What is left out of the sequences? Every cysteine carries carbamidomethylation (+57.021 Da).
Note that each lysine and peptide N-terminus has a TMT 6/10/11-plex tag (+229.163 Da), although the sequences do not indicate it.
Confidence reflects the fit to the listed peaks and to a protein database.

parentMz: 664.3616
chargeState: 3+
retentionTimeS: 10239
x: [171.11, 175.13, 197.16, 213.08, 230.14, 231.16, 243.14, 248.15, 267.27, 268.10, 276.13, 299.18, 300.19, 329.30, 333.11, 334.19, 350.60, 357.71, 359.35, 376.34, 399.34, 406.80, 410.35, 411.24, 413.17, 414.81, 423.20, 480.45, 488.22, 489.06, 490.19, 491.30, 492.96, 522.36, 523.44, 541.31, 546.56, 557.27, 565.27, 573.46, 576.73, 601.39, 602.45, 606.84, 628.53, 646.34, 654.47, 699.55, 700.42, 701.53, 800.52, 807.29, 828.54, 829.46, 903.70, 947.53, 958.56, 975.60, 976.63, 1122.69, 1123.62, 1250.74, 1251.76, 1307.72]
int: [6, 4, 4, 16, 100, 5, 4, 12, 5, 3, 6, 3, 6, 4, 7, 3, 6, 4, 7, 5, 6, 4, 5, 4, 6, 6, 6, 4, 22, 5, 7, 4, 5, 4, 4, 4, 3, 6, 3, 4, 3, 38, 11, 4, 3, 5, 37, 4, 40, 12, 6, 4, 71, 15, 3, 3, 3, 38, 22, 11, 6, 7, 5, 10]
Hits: {"EEIVQFFQGLEIVPN": "99%"}
Modifications: only the fixed ones; Theoretical neutral mass: 1990.0614 Da; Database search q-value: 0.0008; Measured neutral mass: 1990.063 Da; Peptide ends: one end was not made by the enzyme; Order not fixed by the main ion series: L10-I12, P14-N15
Peak labels:
213.08	y2-17
230.14	y2
329.30	y3
359.35	b1
488.22	b2
489.06	b2+i
601.39	b3
602.45	b3+i
654.47	b9^2
700.42	b4
701.53	b4+i
800.52	a5
828.54	b5
829.46	b5+i
958.56	b6-17
975.60	b6
976.63	b6+i
1122.69	b7
1123.62	b7+i
1250.74	b8
1251.76	b8+i
1307.72	b9

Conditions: The sample originates from Homo sapiens. Digestion of the proteins employed trypsin. Run on Orbitrap Fusion, fragmented with HCD. Fragment tolerance: 0.5 m/z.